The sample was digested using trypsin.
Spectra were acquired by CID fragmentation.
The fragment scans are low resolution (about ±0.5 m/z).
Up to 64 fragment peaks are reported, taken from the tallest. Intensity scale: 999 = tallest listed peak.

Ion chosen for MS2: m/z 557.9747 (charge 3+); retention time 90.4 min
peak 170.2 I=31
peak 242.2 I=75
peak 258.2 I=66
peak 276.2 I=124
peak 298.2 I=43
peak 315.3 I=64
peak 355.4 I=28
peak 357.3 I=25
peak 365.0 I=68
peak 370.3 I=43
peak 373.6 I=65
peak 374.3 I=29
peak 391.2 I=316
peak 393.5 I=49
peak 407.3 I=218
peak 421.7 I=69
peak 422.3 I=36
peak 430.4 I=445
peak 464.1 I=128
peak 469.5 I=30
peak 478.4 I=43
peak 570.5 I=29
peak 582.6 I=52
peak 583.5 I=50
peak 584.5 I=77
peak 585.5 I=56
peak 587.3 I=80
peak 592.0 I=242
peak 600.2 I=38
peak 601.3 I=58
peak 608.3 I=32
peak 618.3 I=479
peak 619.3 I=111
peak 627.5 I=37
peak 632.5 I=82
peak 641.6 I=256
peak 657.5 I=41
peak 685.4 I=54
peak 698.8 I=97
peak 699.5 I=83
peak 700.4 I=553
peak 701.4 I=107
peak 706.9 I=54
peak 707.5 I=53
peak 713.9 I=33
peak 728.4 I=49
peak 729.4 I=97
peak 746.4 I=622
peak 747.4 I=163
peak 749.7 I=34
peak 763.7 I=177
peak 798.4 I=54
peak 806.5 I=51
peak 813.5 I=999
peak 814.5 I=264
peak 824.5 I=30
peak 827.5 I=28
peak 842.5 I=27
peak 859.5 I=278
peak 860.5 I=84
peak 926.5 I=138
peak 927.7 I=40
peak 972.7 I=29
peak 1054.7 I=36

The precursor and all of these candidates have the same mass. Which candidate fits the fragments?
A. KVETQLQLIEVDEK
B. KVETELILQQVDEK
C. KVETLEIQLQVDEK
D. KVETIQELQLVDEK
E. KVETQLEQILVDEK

Answer: B (KVETELILQQVDEK). Matched fragment ions of the b and y series: 10 for A, 20 for B, 15 for C, 9 for D and 10 for E.

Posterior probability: 99%
Fragment ions: y2-H2O at 258.2, y2 at 276.2, b3 at 357.3, y3 at 391.2, b7^2+ at 407.3, y7^2+ at 430.4, b8^2+ at 464.1, b5 at 587.3, b10^2+ at 592.0, y5-NH3 at 601.3, y5 at 618.3, y5 M+1 at 619.3, b11-H2O^2+ at 632.5, b11^2+ at 641.6, b12^2+ at 698.8, b6 at 700.4, b6 M+1 at 701.4, y6-H2O at 728.4, y6-NH3 at 729.4, y6 at 746.4, y6 M+1 at 747.4, b13^2+ or y13-H2O^2+ at 763.7, b7 at 813.5, b7 M+1 at 814.5, y7 at 859.5, y7 M+1 at 860.5, b8 at 926.5, b8 M+1 at 927.7, y8 at 972.7, b9 at 1054.7